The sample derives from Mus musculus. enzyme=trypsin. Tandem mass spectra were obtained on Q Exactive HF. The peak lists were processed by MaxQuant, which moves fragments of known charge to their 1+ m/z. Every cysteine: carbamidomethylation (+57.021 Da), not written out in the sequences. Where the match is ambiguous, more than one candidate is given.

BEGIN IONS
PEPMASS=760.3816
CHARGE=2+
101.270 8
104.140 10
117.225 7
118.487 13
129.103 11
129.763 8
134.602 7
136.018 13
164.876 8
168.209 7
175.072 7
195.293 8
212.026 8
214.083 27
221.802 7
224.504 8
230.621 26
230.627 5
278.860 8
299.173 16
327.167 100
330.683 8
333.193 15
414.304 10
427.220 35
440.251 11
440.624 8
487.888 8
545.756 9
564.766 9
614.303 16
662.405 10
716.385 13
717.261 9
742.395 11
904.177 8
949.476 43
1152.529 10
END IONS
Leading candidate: (+27.99)-GQILMPNIGYGSNK
Confidence in the match: toss-up, 40%
Alternatives: another sequence or form (toss-up, 60%)
Fragment matches: 129.103 [y1-18], 214.083 [b2], 299.173 [a3], 327.167 [b3], 440.251 [b4], 949.476 [y9]